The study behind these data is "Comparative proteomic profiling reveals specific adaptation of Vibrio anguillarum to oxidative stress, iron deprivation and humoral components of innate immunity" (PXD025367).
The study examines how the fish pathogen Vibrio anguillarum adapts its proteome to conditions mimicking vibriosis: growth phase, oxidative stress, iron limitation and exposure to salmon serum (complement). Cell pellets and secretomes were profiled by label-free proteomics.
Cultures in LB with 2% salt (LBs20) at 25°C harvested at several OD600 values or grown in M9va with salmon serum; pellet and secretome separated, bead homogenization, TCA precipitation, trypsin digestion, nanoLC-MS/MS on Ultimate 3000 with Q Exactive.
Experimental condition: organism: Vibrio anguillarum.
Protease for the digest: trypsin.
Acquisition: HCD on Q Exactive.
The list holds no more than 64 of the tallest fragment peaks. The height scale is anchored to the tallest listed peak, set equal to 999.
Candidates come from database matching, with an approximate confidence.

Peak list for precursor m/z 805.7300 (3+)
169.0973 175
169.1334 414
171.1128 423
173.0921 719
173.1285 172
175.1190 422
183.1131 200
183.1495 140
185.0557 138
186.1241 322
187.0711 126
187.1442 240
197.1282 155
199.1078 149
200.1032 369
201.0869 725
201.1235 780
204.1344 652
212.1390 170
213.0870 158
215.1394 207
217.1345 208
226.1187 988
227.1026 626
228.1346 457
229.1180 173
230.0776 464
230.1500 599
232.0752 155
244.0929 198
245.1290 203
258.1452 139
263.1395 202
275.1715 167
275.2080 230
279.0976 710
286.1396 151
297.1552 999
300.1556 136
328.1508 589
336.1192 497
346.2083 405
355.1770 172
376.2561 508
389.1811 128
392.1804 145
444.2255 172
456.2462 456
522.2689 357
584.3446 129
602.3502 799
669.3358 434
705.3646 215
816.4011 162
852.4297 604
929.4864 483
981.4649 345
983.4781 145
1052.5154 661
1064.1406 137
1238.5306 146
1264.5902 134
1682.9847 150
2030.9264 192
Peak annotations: [(217.13, "a(2)+"), (228.13, "internal GVA"), (245.13, "b(2)+"), (275.21, "y(2)+"), (297.16, "internal QPA"), (300.16, "internal VAE"), (328.15, "internal PET"), (336.12, "internal YDG"), (355.18, "b(3)-H2O+"), (376.26, "y(3)+"), (392.18, "internal IYD"), (444.23, "internal PAQF"), (456.25, "internal PETK"), (522.27, "internal PQPAQ"), (584.34, "y(5)-H2O+"), (602.35, "y(5)+"), (669.34, "b(6)+"), (705.36, "y(6)+"), (816.40, "b(7)+"), (852.43, "y(7)+"), (929.49, "b(8)+"), (981.46, "y(8)+"), (1052.52, "y(9)+"), (1264.59, "b(11)+")]
Candidate sequences:
1) FPQPAQFIYDGVAEFCPETKK, probability 0.99
Elemental formula: C113H163N25O32S
Precursor mass error: +2.7 ppm
Share of listed intensity explained: 42%
Cleavages seen: 12 of 20
Order taken from the database: F1-P2, Q3-Q6, Y9-G11, P17-E18